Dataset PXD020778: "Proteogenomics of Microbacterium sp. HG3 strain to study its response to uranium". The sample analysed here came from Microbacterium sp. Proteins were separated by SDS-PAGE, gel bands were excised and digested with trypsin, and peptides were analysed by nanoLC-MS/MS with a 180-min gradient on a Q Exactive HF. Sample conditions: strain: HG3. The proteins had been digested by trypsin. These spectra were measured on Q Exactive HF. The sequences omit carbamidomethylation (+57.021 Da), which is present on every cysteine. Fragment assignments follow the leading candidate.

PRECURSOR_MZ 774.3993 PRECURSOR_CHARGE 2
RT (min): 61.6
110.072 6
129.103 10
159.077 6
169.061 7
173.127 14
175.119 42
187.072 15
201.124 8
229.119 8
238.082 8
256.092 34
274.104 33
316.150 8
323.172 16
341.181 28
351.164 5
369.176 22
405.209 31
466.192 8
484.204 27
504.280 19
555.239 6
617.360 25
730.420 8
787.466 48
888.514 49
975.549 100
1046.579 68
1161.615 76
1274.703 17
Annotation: y1 = 175.119, y3 = 405.209, y4 = 504.280, y5 = 617.360, y7 = 787.466, y8 = 888.514, y9 = 975.549, y10 = 1046.579, y11 = 1161.615, y12 = 1274.703, b2 = 187.072, b3 = 274.104, b2-H2O = 169.061, b3-H2O = 256.092, b4-H2O = 369.176, b5-H2O = 484.204, b6-H2O = 555.239, a2 = 159.077, int. SL-CO = 173.127, int. SL = 201.124, int. LD = 229.119, int. SLD = 316.150
First choice: EGSLDASTGLLVTER (0.99)
Mods: none; Chemical formula: C64H110N18O26; Calculated monoisotopic mass: 1546.7839 Da; Precursor error: +0.1 ppm; Matched intensity: 88%; Cleavages seen: 11 of 14